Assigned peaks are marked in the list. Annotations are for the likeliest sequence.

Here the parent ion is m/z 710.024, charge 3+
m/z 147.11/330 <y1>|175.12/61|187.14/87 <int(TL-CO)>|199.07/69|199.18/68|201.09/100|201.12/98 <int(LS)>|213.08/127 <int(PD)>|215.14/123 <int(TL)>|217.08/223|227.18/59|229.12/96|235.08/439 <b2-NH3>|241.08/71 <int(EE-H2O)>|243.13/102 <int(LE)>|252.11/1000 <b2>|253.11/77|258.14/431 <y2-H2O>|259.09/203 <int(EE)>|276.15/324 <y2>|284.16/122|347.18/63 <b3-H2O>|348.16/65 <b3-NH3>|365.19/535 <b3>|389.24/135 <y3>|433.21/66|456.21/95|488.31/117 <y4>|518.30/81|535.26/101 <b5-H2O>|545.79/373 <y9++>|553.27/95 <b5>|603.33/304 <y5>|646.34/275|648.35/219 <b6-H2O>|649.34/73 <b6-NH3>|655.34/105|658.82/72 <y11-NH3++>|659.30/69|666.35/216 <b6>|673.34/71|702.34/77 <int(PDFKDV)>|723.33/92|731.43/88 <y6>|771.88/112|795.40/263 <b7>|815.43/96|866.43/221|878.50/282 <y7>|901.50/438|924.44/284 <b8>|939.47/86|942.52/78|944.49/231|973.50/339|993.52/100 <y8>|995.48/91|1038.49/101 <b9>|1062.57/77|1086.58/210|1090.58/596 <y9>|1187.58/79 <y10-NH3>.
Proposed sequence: NHLSTLEENPDFKDVIEK
Conf.: secure
Mods: none
Calculated monoisotopic mass: 2127.0484 Da
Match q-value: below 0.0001
Organism: Saccharomyces cerevisiae
Neutral mass: 2127.050 Da

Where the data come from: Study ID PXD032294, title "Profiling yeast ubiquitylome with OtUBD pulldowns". Source organism: Saccharomyces cerevisiae. Recorded for this sample: material: whole cell lysate, affinity pulldown eluate; medium: YPD; time: mid-exponential phase. Enzymatic digestion was performed using trypsin. The peptides were measured on Q Exactive.